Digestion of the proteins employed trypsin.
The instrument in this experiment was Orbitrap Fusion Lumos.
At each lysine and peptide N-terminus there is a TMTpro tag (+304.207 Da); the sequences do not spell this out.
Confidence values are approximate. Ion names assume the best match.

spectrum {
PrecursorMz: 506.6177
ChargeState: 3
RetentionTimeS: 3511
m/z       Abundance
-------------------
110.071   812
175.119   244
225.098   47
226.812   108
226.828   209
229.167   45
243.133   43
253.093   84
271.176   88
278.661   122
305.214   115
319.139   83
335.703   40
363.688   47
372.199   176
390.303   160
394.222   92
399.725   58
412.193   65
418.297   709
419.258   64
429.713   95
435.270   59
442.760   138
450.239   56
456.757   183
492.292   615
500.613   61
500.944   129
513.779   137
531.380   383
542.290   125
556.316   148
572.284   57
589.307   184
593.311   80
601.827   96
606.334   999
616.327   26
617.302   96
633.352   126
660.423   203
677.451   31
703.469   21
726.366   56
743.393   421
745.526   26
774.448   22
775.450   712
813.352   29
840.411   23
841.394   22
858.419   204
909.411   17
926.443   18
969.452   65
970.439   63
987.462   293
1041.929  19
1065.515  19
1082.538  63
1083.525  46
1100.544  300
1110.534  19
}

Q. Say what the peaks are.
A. 110.071 is immonium H, 175.119 is y1, 225.098 is int DH-CO, 243.133 is int IE, 253.093 is int DH, 271.176 is y2-NH3, 305.214 is intact tag, 319.139 is int NGF, 363.688 is y6-NH3++, 372.199 is y6++, 390.303 is a1, 418.297 is b1, 429.713 is y7++, 435.270 is y3, 456.757 is b5++, 492.292 is y4, 500.613 is parent-H2O+++, 500.944 is parent-NH3+++, 513.779 is b6++, 531.380 is b2, 542.290 is b7++, 589.307 is y5-NH3, 606.334 is y5, 660.423 is b3, 726.366 is y6-NH3, 743.393 is y6, 775.450 is b4, 840.411 is y7-H2O, 841.394 is y7-NH3, 858.419 is y7, 969.452 is y8-H2O, 970.439 is y8-NH3, 987.462 is y8, 1082.538 is y9-H2O, 1083.525 is y9-NH3, 1100.544 is y9

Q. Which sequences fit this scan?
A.
1) IIEDHNGFIR (confidence 99%)

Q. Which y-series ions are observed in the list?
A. y1, y3, y4, y5, y6, y7, y8 and y9.

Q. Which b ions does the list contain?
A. b1, b2, b3, b4, b5, b6 and b7.

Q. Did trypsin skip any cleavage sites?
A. None present.